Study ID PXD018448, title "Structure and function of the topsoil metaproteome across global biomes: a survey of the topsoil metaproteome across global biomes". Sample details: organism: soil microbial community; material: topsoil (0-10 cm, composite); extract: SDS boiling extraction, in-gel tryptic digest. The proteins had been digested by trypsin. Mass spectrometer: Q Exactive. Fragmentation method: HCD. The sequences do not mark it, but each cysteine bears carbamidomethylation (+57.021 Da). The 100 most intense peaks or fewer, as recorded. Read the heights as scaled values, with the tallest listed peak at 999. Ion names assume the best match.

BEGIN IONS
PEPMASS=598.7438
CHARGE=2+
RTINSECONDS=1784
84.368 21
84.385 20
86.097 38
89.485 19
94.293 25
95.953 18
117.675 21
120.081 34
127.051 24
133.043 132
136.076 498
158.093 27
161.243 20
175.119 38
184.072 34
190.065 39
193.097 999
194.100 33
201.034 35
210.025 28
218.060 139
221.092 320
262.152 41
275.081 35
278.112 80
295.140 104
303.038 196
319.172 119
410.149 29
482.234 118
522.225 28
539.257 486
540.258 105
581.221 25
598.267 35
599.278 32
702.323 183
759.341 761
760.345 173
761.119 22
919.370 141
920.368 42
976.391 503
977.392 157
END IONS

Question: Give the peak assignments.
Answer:
mz,ion
175.119,y1
262.152,y2
319.172,y3
482.234,y4
539.257,y5
702.323,y6
759.341,y7
919.370,y8
976.391,y9
221.092,b2
278.112,b3
158.093,y1-NH3
522.225,y5-NH3
193.097,a2
190.065,internal GC-CO
218.060,internal GC
275.081,internal GCG
133.043,Imm-C(cam)
136.076,Imm-Y
194.100,a2 isotope
540.258,y5 isotope
760.345,y7 isotope
920.368,y8 isotope
977.392,y9 isotope

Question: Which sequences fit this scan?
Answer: GYGCGYGYGSR - 0.99

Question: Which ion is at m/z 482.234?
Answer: Assignment for m/z 482.234: y4, i.e. the last 4 residues (YGSR), charge 1+.

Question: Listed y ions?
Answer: y1, y2, y3, y4, y5, y6, y7, y8 and y9.

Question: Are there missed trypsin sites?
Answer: Zero missed sites.

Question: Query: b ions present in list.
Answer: b2 and b3.